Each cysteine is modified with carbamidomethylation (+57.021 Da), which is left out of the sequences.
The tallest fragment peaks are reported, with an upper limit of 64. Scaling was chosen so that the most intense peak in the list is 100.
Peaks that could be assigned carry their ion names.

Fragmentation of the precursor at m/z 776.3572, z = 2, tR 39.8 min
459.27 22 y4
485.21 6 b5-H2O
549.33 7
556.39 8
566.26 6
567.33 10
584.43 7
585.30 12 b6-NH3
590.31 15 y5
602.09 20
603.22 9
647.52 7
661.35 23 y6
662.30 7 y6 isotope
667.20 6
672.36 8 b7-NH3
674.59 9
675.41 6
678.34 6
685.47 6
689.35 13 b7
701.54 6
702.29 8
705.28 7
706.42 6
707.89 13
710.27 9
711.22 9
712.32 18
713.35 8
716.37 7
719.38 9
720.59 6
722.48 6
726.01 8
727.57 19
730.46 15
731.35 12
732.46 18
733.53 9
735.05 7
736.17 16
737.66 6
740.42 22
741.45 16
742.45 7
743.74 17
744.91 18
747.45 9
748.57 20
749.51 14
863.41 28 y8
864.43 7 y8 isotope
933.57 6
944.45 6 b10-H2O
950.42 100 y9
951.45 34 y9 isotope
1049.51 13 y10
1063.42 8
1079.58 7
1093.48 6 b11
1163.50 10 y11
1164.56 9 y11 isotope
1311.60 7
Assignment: STAENVSSDAMGNLR - almost certain
Modified residues: none
Elemental formula: C60H102N20O26S
Calculated monoisotopic mass: 1550.6995 Da
Mass error: +0.2 ppm
Matched intensity: 40%
Protein match: Ribosome production factor 2 homolog (TCDM_11084, V5BAA9)
Location: 237-251
Precursor neutral mass: 1550.700 Da
Order not fixed by the main ion series: S1-E4, S8-D9, G12-R15

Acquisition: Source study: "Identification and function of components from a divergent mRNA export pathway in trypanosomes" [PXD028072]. Organism: Trypanosoma cruzi Dm28c. Sample details: strain: Dm28c; treatment: pull-down bait TcSub2. Digestion: trypsin. Spectra from LTQ Orbitrap XL ETD. Low-resolution MS/MS; allow 0.5 m/z on fragment masses.